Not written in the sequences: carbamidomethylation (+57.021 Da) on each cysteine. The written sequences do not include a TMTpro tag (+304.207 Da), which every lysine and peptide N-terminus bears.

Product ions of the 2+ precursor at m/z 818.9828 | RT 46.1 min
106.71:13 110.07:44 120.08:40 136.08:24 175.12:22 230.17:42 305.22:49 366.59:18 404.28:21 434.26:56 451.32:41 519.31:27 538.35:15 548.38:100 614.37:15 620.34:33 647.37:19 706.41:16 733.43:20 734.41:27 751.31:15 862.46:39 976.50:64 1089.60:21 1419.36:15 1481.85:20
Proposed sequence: EWLENIPK - near certain
Formula: C64[13C]14H123N13[15N]4O20
Monoisotopic mass: 1635.9481 Da
Bonds covered: 7 of 7
Source protein: SLIT and NTRK-like protein 1 (Slitrk1, Q810C1)
Position in protein: 225-232
Precursor neutral mass: 1635.951 Da
Residues whose order the peaks leave open: none
What each peak is:
106.71 13 ?
110.07 44 ?
120.08 40 ?
136.08 24 ?
175.12 22 ?
230.17 42 ?
305.22 49 intact tag
366.59 18 ?
404.28 21 ?
434.26 56 b(1)
451.32 41 y(1)
519.31 27 ?
538.35 15 ?
548.38 100 y(2)
614.37 15 ?
620.34 33 b(2)
647.37 19 ?
706.41 16 ?
733.43 20 b(3)
734.41 27 ?
751.31 15 ?
862.46 39 b(4)
976.50 64 b(5)
1089.60 21 b(6)
1419.36 15 ?
1481.85 20 ?

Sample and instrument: Sample source (organism): Mus musculus. Experimental condition: material: medial prefrontal cortex. Protein digestion was performed with trypsin. Acquisition instrument: Orbitrap Fusion Lumos.